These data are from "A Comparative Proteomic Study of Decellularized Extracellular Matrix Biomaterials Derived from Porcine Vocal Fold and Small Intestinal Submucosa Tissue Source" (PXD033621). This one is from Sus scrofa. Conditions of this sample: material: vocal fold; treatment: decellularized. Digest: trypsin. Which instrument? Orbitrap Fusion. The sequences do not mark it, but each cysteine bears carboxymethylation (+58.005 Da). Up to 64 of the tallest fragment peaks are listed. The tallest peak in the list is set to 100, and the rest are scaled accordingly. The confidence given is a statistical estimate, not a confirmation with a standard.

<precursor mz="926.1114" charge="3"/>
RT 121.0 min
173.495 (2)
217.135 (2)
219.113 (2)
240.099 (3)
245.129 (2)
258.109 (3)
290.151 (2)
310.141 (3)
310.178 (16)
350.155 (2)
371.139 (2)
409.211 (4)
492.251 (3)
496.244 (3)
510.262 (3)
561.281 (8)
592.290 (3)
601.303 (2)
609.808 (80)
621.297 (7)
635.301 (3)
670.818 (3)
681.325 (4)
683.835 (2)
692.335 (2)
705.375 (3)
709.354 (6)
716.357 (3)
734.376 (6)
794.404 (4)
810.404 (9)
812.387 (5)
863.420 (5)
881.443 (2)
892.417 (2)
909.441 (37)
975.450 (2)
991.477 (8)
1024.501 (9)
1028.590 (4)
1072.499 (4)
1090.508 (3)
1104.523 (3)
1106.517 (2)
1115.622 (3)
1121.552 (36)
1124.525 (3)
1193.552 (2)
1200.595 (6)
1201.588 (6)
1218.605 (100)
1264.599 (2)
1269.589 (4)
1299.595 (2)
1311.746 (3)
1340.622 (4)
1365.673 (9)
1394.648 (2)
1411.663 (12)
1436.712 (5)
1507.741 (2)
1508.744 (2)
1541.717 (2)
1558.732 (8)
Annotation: 217.135 -> int. FP-CO | 219.113 -> int. FA | 240.099 -> int. EQ-H2O | 245.129 -> int. FP | 258.109 -> int. EQ | 290.151 -> int. FAA | 310.141 -> int. PPD | 310.178 -> y2 | 350.155 -> int. MFA | 409.211 -> int. PPDV | 492.251 -> b4 | 496.244 -> b8 2+ | 510.262 -> int. PPDVT | 561.281 -> y10 2+ | 609.808 -> y11 2+ | 621.297 -> b5 | 635.301 -> b10 2+ | 670.818 -> b11 2+ | 692.335 -> y6-NH3 | 709.354 -> y6 | 734.376 -> b6 | 810.404 -> y7 | 863.420 -> b7 | 975.450 -> b17-NH3 2+ | 991.477 -> b8 | 1024.501 -> y9 | 1121.552 -> y10 | 1200.595 -> y11-H2O | 1201.588 -> y11-NH3 | 1218.605 -> y11 | 1269.589 -> b10 | 1340.622 -> b11 | 1365.673 -> y12 | 1394.648 -> b12-NH3 | 1411.663 -> b12 | 1436.712 -> y13 | 1507.741 -> y14 | 1508.744 -> y14 13C | 1541.717 -> b13-NH3 | 1558.732 -> b13
Putative peptide: FSKEEIEQMFAAFPPDVTGNLDYK 99%
Mods: none | Calculated monoisotopic mass: 2775.3102 Da | Error: +0.8 ppm | Matched intensity: 79% | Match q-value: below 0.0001 | Stretches of unproven order: F1-E4, M9-F10, D16-V17, G19-D22, Y23-K24